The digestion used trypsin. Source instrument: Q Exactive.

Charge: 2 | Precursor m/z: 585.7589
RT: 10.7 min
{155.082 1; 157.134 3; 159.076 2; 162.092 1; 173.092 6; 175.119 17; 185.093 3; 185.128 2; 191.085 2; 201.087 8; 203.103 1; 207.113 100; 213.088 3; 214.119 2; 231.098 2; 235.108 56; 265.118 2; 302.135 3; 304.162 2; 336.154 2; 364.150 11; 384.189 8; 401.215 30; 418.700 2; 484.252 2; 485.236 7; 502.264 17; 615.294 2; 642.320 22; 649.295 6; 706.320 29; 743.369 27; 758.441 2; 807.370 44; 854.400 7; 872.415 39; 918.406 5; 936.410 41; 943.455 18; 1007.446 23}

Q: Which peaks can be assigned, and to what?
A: y1 = 175.119 | y2 = 304.162 | y3 = 401.215 | y4 = 502.264 | y5 = 649.295 | y6 = 706.320 | y7 = 807.370 | y8 = 936.410 | y9 = 1007.446 | b2 = 235.108 | b3 = 364.150 | y3-NH3 = 384.189 | y4-H2O = 484.252 | y4-NH3 = 485.236 | y6-CH4SO = 642.320 | y7-CH4SO = 743.369 | y8-CH4SO = 872.415 | y8-H2O = 918.406 | y9-CH4SO = 943.455 | a2 = 207.113 | a3 = 336.154 | TG internal = 159.076 | AE-CO internal = 173.092 | AE internal = 201.087 | ET-CO internal = 203.103 | ET-H2O internal = 213.088 | ET internal = 231.098 | AET internal = 302.135

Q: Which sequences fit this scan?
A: YAETGM(+15.99)TPER
Confidence in the match: 99%

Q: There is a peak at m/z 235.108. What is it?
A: That peak, m/z 235.108, is b2: the first 2 residues (YA), charge 1+.